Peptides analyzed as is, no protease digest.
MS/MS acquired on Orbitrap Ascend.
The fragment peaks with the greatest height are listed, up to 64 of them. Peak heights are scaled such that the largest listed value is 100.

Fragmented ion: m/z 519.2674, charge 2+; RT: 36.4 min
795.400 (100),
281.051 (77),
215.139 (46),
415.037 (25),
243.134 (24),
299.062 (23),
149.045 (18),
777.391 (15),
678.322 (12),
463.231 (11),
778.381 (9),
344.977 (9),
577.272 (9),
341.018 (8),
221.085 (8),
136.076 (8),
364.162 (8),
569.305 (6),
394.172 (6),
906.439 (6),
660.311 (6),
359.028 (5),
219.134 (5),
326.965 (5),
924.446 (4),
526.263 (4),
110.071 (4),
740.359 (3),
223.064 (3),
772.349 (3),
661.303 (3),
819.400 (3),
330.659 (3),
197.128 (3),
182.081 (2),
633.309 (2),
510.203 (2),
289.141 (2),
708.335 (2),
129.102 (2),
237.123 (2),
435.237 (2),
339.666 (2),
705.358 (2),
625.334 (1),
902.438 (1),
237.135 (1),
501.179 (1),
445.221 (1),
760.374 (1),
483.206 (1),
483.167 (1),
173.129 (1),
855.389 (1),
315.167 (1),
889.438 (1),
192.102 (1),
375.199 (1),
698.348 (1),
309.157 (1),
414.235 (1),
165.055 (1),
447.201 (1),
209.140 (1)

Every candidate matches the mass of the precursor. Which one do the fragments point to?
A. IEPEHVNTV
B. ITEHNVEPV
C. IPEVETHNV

A (IEPEHVNTV).

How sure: 99%
Matched peaks: {"110.07": "immonium H", "209.14": "internal HV-CO", "215.14": "a2", "219.13": "y2", "237.14": "internal HV", "243.13": "b2", "315.17": "y3-H2O", "364.16": "internal PEH", "414.24": "y4-H2O", "463.23": "internal PEHV", "569.31": "y5", "577.27": "internal PEHVN", "678.32": "internal PEHVNT", "698.35": "y6", "705.36": "b6", "777.39": "y7-H2O", "778.38": "y7-NH3", "795.40": "y7", "819.40": "b7", "902.44": "b8-H2O", "906.44": "y8-H2O", "924.45": "y8"}